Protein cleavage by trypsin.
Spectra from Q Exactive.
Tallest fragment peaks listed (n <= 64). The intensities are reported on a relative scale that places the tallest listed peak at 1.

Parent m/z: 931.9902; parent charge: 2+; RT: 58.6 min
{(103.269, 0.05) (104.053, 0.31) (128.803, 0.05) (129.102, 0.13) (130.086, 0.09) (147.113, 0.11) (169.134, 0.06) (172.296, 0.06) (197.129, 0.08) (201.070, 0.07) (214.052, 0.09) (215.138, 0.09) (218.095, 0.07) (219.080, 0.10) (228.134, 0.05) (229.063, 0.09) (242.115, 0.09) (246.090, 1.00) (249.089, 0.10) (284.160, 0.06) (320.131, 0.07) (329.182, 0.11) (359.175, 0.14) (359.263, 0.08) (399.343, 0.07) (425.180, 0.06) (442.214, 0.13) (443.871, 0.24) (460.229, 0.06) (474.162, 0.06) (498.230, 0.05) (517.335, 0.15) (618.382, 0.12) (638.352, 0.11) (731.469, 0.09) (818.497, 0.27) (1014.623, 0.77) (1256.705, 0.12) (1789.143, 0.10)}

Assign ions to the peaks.
147.113	y1 +K
359.263	y3 +LV
517.335	y5 +GT
618.382	y6 +T
731.469	y7 +L
818.497	y8 +S
1014.623	y10 +PV
246.090	b2 +MN
359.175	b3 +I
129.102	y1-H2O
130.086	y1-NH3
229.063	b2-NH3
442.214	b4-H2O
218.095	a2
169.134	PV-CO internal
197.129	PV internal
215.138	IT internal
219.080	M(ox)A internal
228.134	NI internal
249.089	TM(ox) internal
284.160	PVS internal
329.182	NIT internal
104.053	imm M

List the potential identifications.
MNITM(ox)AGNPVSLTGTLVK (prob. 99%)

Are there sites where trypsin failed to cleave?
Count: 0.

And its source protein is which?
Thiol peroxidase (FUT82_11250, A0AAE6IV94, Treponema phagedenis), residues 1 to 18; number of other genes with the same peptide: 1.

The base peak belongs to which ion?
The peak at m/z 246.090 is assigned to b2, which represents the first 2 residues (MN), charge 1+.

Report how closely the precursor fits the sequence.
Calculated m/z: 931.9894; error: +0.9 ppm.